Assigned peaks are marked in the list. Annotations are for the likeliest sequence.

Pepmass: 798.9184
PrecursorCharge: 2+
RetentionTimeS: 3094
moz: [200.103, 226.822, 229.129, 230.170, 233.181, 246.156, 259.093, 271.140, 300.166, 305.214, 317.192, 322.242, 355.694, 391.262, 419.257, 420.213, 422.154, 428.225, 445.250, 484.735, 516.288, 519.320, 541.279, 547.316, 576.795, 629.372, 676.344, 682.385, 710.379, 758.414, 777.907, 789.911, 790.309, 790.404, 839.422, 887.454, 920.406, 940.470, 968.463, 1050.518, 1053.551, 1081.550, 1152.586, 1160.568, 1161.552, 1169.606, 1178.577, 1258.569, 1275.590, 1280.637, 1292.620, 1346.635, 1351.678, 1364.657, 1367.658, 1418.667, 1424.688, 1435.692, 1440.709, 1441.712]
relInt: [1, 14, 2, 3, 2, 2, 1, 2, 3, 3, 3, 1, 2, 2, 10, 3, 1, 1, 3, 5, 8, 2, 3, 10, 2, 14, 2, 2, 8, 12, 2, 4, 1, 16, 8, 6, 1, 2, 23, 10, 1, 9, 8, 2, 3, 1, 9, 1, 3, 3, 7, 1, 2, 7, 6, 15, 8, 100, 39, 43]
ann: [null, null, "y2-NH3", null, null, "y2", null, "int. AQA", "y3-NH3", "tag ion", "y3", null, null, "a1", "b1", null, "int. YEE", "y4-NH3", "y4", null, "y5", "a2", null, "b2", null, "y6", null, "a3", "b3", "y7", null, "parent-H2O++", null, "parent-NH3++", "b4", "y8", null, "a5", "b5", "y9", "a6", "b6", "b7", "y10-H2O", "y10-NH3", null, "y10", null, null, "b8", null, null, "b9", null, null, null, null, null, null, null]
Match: [TMTpro]-NQYEEIAQAAR
ID confidence: confident, 99%
Chemical formula: C62[13C]7H110N18[15N]2O23
Calculated monoisotopic mass: 1595.8228 Da
Share of listed intensity explained: 41%
Source protein: fructose-bisphosphate aldolase (fba, Q6MKP8)
Protein positions: 147-157
Measured neutral mass: 1595.822 Da
Order not shown by the fragments: A10-R11

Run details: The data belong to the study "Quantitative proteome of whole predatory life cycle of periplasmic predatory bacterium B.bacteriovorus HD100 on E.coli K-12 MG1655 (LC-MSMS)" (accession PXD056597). organism=Bdellovibrio bacteriovorus HD100. Sample conditions: strain: HD100 and K-12 MG1655; material: cell pellet; genotype: wild type; medium: Ca/HEPES buffer. Proteins were cut into peptides with trypsin. Spectrometer: Orbitrap Fusion Lumos.